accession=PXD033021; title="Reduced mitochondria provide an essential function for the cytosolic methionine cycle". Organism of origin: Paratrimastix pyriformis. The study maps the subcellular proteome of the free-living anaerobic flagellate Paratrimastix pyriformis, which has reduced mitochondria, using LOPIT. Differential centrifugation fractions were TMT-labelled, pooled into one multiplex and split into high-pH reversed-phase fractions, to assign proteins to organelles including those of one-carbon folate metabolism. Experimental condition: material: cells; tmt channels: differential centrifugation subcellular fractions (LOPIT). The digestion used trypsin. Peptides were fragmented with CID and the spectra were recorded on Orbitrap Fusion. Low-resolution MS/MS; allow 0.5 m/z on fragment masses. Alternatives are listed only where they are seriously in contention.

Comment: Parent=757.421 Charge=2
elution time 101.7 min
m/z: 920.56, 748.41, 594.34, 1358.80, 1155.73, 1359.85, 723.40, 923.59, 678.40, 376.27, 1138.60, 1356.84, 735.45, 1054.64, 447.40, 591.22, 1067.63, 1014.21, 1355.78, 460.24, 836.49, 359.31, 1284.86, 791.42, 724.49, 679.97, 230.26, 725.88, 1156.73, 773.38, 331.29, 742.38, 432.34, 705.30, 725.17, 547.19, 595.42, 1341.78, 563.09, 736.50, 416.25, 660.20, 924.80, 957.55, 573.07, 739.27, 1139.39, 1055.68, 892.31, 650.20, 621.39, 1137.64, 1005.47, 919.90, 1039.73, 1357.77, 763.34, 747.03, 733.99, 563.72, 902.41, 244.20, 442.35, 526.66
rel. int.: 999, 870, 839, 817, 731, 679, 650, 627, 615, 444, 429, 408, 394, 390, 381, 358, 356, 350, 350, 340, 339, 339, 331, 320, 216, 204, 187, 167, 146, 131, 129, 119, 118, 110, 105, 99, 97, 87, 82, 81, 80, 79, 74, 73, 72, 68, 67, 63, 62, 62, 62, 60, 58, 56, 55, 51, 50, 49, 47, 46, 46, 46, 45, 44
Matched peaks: 331.29 -> a1, 359.31 -> b1, 376.27 -> y1, 432.34 -> a2, 442.35 -> b2-H2O, 447.40 -> y2, 460.24 -> b2, 591.22 -> b3, 594.34 -> y3, 595.42 -> y3+i, 660.20 -> b4-H2O, 678.40 -> b4, 723.40 -> y4, 724.49 -> y4+i, 748.41 -> p-H2O^2, 773.38 -> b5-H2O, 791.42 -> b5, 836.49 -> y5, 902.41 -> b6-H2O, 920.56 -> b6, 923.59 -> y6, 1054.64 -> y7, 1055.68 -> y7+i, 1067.63 -> b7, 1137.64 -> y8-H2O, 1138.60 -> b8, 1155.73 -> y8, 1156.73 -> y8+i
Best candidate: [TMT6plex]-ETMSLEFAK[TMT6plex]
Confidence: confident
Chemical formula: C62[13C]8H114N12[15N]2O20S
Intensity explained: 64%
Backbone bonds with an ion: 8 of 8
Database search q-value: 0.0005
Species: Paratrimastix pyriformis
Measured neutral mass: 1512.827 Da